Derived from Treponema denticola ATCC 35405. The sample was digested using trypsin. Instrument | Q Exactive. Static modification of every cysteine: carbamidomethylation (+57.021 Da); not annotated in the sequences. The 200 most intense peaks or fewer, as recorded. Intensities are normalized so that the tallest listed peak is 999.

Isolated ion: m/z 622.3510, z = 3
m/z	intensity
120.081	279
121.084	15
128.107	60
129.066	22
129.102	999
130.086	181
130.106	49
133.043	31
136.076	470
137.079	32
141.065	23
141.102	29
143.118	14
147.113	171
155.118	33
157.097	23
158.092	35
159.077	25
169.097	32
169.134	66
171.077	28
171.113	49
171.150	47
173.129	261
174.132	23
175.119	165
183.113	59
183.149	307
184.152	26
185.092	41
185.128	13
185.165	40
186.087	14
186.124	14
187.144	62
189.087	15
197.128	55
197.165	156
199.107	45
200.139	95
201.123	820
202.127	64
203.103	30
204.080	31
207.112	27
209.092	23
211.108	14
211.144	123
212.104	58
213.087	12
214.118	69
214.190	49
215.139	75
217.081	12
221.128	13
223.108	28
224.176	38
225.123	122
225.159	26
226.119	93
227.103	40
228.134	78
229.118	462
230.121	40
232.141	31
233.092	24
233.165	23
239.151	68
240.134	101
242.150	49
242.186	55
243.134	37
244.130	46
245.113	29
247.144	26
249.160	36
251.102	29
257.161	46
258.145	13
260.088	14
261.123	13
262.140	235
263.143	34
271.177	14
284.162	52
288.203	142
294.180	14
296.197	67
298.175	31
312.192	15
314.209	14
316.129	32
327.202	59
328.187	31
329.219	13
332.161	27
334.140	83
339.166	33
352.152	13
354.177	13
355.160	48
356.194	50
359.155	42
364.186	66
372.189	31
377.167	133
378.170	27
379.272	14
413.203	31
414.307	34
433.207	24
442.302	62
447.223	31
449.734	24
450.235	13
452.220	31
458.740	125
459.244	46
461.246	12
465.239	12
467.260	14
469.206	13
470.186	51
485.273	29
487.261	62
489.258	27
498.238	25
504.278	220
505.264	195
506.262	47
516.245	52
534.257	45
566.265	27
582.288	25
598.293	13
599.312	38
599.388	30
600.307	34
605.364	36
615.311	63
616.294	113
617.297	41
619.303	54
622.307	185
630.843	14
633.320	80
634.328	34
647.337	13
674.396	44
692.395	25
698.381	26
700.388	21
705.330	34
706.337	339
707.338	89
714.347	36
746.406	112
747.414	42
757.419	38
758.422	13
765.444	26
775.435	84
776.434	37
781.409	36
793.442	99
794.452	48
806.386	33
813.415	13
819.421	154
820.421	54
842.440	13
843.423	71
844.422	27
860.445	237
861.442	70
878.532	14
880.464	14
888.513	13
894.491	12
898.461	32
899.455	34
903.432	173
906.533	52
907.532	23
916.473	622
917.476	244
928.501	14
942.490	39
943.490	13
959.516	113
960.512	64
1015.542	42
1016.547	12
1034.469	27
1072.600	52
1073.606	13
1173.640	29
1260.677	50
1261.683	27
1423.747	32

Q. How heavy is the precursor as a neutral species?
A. That works out to 1864.031 Da: (m/z − 1.00728) × 3.

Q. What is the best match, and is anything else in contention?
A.
#1 KISIYSTLVNLQKDDK | 99%

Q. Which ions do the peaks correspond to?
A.
y1-H2O: 129.102
y1-NH3: 130.086
y1-H2O isotope: 130.106
imm Y: 136.076
imm Y isotope: 137.079
y1: 147.113
y3 2+: 189.087
a2: 214.190
b2-H2O: 224.176
b2-NH3: 225.159
b2: 242.186
y2-H2O: 244.130
y2-NH3: 245.113
y2: 262.140
y2 isotope: 263.143
b5-H2O 2+: 294.180
int. ISI-H2O: 296.197
b3-NH3: 312.192
int. ISI: 314.209
int. LVN: 327.202
b3: 329.219
int. YST-H2O: 334.140
int. YST: 352.152
int. NLQ: 356.194
y3-H2O: 359.155
int. SIY: 364.186
int. QKD: 372.189
y3: 377.167
y3 isotope: 378.170
a4: 414.307
b4: 442.302
int. LQKD: 485.273
y4: 505.264
b5: 605.364
y5-H2O: 615.311
y5-NH3: 616.294
y5-NH3 isotope: 617.297
y11 2+: 630.843
y5: 633.320
y5 isotope: 634.328
b6: 692.395
y6: 746.406
y6 isotope: 747.414
b7-H2O: 775.435
b7-H2O isotope: 776.434
b7: 793.442
b7 isotope: 794.452
y7-H2O: 842.440
y7-NH3: 843.423
y7-NH3 isotope: 844.422
y7: 860.445
y7 isotope: 861.442
a8: 878.532
b8-H2O: 888.513
b8: 906.533
b8 isotope: 907.532
y8-NH3: 942.490
y8-NH3 isotope: 943.490
y8: 959.516
y8 isotope: 960.512
y9: 1072.600
y9 isotope: 1073.606
y10: 1173.640
y11: 1260.677
y11 isotope: 1261.683
y12: 1423.747

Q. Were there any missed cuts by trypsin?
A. Missed cleavage count: 2; located after K1 and K13.

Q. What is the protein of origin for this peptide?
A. Elongation factor G (TDE_0947, Q73P52), residues 58 to 73.

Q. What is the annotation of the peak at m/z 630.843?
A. At m/z 630.843: y11 2+, corresponding to the last 11 residues (STLVNLQKDDK), charge 2+.

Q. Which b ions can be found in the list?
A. b2, b3, b4, b5, b6, b7 and b8.